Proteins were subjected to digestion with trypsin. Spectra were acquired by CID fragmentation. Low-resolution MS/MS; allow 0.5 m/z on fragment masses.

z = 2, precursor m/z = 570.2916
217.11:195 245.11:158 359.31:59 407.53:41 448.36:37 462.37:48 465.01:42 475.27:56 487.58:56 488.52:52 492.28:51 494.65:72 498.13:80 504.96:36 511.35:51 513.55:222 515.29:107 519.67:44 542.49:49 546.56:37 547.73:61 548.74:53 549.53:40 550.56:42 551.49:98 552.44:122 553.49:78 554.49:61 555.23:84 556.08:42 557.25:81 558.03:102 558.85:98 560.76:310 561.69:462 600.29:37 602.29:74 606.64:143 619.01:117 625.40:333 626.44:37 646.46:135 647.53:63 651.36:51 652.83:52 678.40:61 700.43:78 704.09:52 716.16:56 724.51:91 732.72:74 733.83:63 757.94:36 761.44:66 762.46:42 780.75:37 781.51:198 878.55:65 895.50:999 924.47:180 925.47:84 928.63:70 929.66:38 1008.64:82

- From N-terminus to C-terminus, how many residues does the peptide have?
  Length: 10 residues.

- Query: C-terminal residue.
  Lysine (K)

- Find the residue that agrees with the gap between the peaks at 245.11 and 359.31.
  Subtraction gives 114.20, which matches the residue mass of asparagine (N) (114.04).

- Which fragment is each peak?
  y4+ 462.37
y5+ +Y 625.40
y6+ +V 724.51
y7+ +G 781.51
y8+ +N 895.50
y8++ 448.36
y9+ +I 1008.64
b2+ +MI 245.11
b3+ +N 359.31
b5+ +GV 515.29
b6+ +Y 678.40
y2-NH3+ or a2+ 217.11
precursor-H2O++ 561.69
y5+ iso1 626.44

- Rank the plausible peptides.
  MINGVYDLSK 0.99

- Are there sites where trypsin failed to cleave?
  There are none.

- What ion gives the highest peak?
  Assignment for m/z 895.50: y8+, i.e. the last 8 residues (NGVYDLSK), charge 1+.

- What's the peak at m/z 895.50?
  m/z 895.50, ion y8+, the last 8 residues (NGVYDLSK), charge 1+.